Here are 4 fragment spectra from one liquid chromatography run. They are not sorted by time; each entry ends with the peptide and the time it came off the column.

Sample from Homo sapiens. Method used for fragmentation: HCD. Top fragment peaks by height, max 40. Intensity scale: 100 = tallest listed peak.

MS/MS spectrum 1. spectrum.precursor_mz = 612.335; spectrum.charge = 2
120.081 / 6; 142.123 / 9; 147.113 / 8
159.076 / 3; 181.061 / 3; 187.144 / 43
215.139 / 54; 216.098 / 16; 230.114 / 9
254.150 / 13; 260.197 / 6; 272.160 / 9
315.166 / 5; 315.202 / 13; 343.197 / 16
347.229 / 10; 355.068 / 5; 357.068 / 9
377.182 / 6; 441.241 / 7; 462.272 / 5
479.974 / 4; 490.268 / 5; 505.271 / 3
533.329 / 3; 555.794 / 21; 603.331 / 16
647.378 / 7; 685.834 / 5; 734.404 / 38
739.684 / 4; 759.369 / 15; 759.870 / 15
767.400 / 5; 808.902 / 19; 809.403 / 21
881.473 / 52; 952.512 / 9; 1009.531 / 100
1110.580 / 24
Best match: ITGAFSNSVSLK (confidence 99%)
Annotated peaks:
147.113,y1 +K
260.197,y2 +L
347.229,y3 +S
533.329,y5 +SV
647.378,y6 +N
734.404,y7 +S
881.473,y8 +F
441.241,y8(2+)
952.512,y9 +A
1009.531,y10 +G
505.271,y10(2+)
1110.580,y11 +T
555.794,y11(2+)
215.139,b2 +IT
272.160,b3 +G
343.197,b4 +A
490.268,b5 +F
254.150,b3-H2O
187.144,a2
315.202,a4
462.272,a5
603.331,p-H2O(2+)
159.076,int(TG)
230.114,int(TGA)
377.182,int(TGAF)
120.081,imm(F)
Elution time: 39.9 minutes

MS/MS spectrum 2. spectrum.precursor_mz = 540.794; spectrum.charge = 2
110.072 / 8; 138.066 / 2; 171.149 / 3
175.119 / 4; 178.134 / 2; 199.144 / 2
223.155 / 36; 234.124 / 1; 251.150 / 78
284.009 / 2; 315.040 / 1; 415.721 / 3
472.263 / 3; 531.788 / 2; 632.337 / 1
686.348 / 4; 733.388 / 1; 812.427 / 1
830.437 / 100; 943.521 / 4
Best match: HLPTSLAADR (confidence 99%)
Annotated peaks:
175.119,y1 +R
632.337,y6
733.388,y7 +T
830.437,y8 +P
415.721,y8(2+)
943.521,y9 +L
472.263,y9(2+)
251.150,b2 +HL
812.427,y8-H2O
223.155,a2
531.788,p-H2O(2+)
110.072,imm(H)
Elution time: 31.1 minutes

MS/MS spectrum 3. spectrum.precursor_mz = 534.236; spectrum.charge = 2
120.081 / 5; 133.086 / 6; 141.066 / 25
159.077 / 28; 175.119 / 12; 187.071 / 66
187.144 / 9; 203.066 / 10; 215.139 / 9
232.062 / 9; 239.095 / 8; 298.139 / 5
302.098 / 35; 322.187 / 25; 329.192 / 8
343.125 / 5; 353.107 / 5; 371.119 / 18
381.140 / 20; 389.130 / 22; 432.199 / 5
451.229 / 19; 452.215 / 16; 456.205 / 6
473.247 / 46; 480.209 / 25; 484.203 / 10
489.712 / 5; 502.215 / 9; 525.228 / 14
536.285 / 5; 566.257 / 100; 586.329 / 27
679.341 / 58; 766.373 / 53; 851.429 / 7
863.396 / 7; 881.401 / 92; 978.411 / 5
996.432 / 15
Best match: ADDSLDEFR (confidence 99%)
Annotated peaks:
175.119,y1 +R
322.187,y2 +F
451.229,y3 +E
566.257,y4 +D
679.341,y5 +L
766.373,y6 +S
881.401,y7 +D
996.432,y8 +D
187.071,b2 +AD
302.098,b3 +D
389.130,b4 +S
502.215,b5 +L
863.396,y7-H2O
432.199,y7-H2O(2+)
978.411,y8-H2O
489.712,y8-H2O(2+)
371.119,b4-H2O
484.203,b5-H2O
159.077,a2
525.228,p-H2O(2+)
203.066,int(DS)
120.081,imm(F)
Elution time: 36.9 minutes

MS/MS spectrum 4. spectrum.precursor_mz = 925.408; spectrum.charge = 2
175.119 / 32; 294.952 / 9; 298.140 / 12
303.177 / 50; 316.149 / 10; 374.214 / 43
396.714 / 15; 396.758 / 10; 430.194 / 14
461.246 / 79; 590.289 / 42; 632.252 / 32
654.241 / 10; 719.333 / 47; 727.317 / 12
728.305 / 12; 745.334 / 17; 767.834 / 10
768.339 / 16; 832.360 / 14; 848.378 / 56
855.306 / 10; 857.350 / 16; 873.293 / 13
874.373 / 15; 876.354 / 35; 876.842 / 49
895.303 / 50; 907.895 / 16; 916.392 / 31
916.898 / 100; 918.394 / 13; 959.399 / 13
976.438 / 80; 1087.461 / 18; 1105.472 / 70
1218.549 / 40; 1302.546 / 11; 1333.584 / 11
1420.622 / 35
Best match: VSENSDLEQEEESAQR (confidence 99%)
Annotated peaks:
175.119,y1 +R
303.177,y2 +Q
374.214,y3 +A
461.246,y4 +S
590.289,y5 +E
719.333,y6 +E
848.378,y7 +E
976.438,y8 +Q
1105.472,y9 +E
1218.549,y10 +L
1333.584,y11 +D
1420.622,y12 +S
767.834,y13(2+) +N
832.360,y14(2+) +E
316.149,b3 +VSE
430.194,b4 +N
632.252,b6 +SD
745.334,b7 +L
874.373,b8 +E
959.399,y8-NH3
1087.461,y9-H2O
298.140,b3-H2O
727.317,b7-H2O
728.305,b7-NH3
857.350,b8-NH3
916.392,p-H2O(2+)
916.898,p-NH3(2+)
768.339,y13(2+) iso1
Elution time: 31.9 minutes